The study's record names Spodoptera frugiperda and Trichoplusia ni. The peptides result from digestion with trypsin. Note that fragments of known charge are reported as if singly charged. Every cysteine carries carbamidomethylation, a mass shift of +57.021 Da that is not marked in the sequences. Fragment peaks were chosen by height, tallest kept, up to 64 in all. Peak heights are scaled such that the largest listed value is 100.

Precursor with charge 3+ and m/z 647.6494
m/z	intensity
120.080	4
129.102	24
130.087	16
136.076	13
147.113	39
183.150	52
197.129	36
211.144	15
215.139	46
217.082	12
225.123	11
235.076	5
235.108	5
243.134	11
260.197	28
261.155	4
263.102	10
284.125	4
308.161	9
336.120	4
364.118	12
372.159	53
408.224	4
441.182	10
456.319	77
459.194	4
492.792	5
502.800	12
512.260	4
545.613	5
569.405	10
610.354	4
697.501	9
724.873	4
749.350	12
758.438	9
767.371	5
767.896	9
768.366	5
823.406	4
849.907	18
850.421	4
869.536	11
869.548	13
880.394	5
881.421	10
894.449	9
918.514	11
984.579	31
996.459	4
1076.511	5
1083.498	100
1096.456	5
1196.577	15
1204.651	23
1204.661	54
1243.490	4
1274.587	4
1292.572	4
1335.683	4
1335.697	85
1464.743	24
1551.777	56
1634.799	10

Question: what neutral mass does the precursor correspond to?
1939.926 Da, where the mass equals 3 times (m/z − 1.00728).

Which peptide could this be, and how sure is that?
ELM[+15.9949]SEMGYDGDKIPVIK (confidence 99%)

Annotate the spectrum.
* 1335.697 = y12
* 456.319 = y4
* 1551.777 = y14
* 1204.661 = y11
* 372.159 = b3-H2O
* 183.150 = internal IP-CO
* 215.139 = a2
* 147.113 = y1
* 197.129 = internal PV
* 984.579 = y9
* 260.197 = y2
* 129.102 = y1-H2O
* 1464.743 = y13
* 849.907 = y15 2+
* 130.087 = y1-NH3
* 211.144 = internal IP
* 869.548 = y8
* 136.076 = imm(Y)
* 364.118 = internal M[+15.9949]SE
* 217.082 = internal SE
* 243.134 = b2
* 225.123 = b2-H2O
* 569.405 = y5
* 697.501 = y6
* 235.076 = internal M[+15.9949]S
* 492.792 = y9 2+
* 459.194 = b4-H2O
* 336.120 = internal GYD

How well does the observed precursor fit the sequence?
Against the calculated m/z of 647.6496, the error is -0.4 ppm.

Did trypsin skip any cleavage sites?
1 altogether: after K12.

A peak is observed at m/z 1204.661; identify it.
m/z 1204.661: y11, the last 11 residues (GYDGDKIPVIK), charge 1+.

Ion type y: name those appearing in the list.
y1, y2, y4, y5, y6, y8, y9, y11, y12, y13, y14 and y15.